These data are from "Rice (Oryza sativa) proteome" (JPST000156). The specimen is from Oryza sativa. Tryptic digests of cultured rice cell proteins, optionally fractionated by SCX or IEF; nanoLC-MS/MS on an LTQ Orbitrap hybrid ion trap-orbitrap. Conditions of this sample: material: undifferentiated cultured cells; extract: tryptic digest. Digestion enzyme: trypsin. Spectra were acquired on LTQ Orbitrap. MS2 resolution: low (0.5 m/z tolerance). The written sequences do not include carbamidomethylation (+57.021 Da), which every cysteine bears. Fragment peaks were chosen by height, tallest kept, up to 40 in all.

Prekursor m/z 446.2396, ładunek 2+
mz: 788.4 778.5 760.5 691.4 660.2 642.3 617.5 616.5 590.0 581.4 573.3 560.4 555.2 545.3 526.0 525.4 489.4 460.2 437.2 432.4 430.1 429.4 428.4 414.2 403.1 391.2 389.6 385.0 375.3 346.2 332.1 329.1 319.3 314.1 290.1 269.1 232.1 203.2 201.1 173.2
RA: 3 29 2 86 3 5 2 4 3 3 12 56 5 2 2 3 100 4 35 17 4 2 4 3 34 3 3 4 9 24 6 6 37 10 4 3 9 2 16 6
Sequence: ISMAGLSGR
Confidence: 0.99
Other candidates: none close
Bonds covered: 7 of 8
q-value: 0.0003
Order not fixed by the main ion series: G8-R9
Annotation: 173.2 a(2) | 201.1 b(2) | 232.1 y(2) | 314.1 b(3)-H2O | 319.3 y(3) | 332.1 b(3) | 346.2 y(7)^2+ | 375.3 a(4) | 403.1 b(4) | 414.2 y(4)-H2O | 432.4 y(4) | 437.2 p-H2O^2+ | 460.2 b(5) | 489.4 y(5) | 555.2 b(6)-H2O | 560.4 y(6) | 573.3 b(6) | 642.3 b(7)-H2O | 660.2 b(7) | 691.4 y(7) | 760.5 y(8)-H2O | 778.5 y(8)